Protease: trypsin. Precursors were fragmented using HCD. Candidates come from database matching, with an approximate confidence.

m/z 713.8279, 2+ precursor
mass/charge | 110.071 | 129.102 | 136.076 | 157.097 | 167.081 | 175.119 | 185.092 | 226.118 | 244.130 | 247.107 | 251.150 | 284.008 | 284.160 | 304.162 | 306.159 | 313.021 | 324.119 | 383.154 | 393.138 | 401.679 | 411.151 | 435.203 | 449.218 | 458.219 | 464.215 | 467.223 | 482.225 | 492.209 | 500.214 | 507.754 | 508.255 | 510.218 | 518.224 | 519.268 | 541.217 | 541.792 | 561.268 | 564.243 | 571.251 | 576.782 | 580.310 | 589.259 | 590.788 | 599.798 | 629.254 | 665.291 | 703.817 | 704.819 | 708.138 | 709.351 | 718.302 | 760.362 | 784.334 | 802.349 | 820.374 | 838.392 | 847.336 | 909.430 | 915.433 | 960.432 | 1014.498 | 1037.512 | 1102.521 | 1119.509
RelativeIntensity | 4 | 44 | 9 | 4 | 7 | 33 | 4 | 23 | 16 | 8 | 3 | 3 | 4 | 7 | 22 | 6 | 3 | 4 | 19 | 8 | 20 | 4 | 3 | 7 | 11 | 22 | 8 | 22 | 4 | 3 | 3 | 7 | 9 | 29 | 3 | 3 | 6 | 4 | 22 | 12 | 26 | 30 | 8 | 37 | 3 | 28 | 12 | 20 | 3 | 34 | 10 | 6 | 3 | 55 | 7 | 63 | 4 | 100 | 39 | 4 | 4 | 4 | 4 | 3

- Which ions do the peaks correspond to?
  175.119: y1 +R | 304.162: y2 +E | 467.223: y3 +Y | 580.310: y4 +L | 709.351: y5 +E | 838.392: y6 +E | 909.430: y7 +A | 1037.512: y8 +K | 519.268: y8++ | 576.782: y9++ +D | 518.224: b4 | 589.259: b5 +A | 718.302: b6 +E | 847.336: b7 +E | 960.432: b8 +L | 449.218: y3-H2O | 820.374: y6-H2O | 500.214: b4-H2O | 571.251: b5-H2O | 247.107: a2 | 561.268: a5 | 704.819: p-H2O++ | 244.130: int DK | 136.076: Y immonium

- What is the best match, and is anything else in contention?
  [-17.0265]-QYDKAEELYER
Probability: 99%